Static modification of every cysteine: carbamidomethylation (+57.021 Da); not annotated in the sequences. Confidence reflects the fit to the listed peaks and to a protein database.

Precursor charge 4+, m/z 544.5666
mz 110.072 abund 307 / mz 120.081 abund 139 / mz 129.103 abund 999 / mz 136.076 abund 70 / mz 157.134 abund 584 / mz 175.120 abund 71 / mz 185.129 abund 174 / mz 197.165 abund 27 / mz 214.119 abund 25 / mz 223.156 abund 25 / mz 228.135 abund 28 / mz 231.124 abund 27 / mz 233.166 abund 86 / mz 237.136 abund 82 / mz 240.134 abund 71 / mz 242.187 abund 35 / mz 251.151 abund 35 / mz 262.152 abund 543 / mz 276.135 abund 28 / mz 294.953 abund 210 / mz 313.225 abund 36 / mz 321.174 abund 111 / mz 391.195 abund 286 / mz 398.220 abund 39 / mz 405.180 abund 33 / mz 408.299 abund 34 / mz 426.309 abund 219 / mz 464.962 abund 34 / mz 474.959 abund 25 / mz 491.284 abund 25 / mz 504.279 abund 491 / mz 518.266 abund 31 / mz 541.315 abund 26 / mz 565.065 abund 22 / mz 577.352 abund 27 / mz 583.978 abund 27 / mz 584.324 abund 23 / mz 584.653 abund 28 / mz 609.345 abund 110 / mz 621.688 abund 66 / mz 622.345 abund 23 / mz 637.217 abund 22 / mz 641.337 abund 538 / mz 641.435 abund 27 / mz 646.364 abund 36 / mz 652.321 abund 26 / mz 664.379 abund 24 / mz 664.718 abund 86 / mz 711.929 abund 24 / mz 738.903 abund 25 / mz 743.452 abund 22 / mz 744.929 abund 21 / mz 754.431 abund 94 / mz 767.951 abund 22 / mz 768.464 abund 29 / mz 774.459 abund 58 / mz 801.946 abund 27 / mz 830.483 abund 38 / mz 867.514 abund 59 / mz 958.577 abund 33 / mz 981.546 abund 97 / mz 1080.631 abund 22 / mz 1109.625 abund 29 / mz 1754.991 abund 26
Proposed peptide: ALKIFQEKHVNLLHIESR [99%]
Mods: none; Chemical formula: C99H163N29O26; Monoisotopic mass: 2174.2324 Da; Precursor error: +2.2 ppm; Explained intensity: 68%; Cleavages seen: 15 of 17; From protein: Tryptophan 5-hydroxylase 1 (TPH1, P17752); Taxon: Homo sapiens; Measured neutral mass: 2174.237 Da
Peaks accounted for:
- 175.120: y1+ +R
- 262.152: y2+ +S
- 391.195: y3+ +E
- 504.279: y4+ +I
- 641.337: y5+ +H
- 321.174: y5++
- 754.431: y6+ +L
- 867.514: y7+ +L
- 981.546: y8+ +N
- 491.284: y8++
- 1080.631: y9+ +V
- 609.345: y10++ +H
- 801.946: y13++ +QEK
- 583.978: y14+++ +F
- 621.688: y15+++ +I
- 664.379: y16+++ +K
- 185.129: b2+ +AL
- 313.225: b3+ +K
- 426.309: b4+ +I
- 830.483: b7+ +FQE
- 958.577: b8+ +K
- 767.951: b13++
- 408.299: b4-H2O+
- 646.364: b11-NH3++
- 157.134: a2+
- 214.119: internal-VN
- 223.156: internal-LH-CO
- 228.135: internal-NL
- 237.136: internal-HV
- 242.187: internal-LK
- 251.151: internal-LH
- 276.135: internal-FQ
- 405.180: internal-FQE
- 518.266: internal-IFQE
- 110.072: imm. H
- 120.081: imm. F

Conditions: The material is from Homo sapiens. The digesting enzyme was trypsin. Fragmentation by HCD.